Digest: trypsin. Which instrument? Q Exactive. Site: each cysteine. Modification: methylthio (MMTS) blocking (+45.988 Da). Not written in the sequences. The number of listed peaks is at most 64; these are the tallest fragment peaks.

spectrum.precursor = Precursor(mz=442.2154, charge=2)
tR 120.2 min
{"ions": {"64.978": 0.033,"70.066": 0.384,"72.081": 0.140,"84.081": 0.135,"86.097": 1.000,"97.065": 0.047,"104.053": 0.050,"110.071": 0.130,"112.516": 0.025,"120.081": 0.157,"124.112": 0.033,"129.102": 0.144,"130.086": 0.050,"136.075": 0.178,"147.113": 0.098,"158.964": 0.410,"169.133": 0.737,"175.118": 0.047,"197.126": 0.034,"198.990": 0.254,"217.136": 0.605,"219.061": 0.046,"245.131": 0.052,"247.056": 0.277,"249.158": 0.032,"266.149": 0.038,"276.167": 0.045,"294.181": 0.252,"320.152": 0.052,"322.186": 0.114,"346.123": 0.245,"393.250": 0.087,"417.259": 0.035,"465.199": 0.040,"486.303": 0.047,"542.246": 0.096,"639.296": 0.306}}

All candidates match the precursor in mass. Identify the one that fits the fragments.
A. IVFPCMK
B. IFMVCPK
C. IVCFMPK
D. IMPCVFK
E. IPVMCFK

Option: D; peptide: IMPCVFK. Matched b and y fragment ions: 1 for A, 1 for B, 1 for C, 7 for D and 2 for E.

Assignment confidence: confident
Assignments: [(147.113, "y1"), (294.181, "y2"), (393.250, "y3"), (542.246, "y4"), (639.296, "y5"), (320.152, "y5++"), (245.131, "b2"), (129.102, "y1-H2O"), (130.086, "y1-NH3"), (217.136, "a2"), (219.061, "PC-CO internal"), (247.056, "PC internal"), (346.123, "PCV internal"), (70.066, "immonium P"), (72.081, "immonium V"), (84.081, "immonium K-NH3"), (86.097, "immonium L/I"), (104.053, "immonium M"), (120.081, "immonium F")]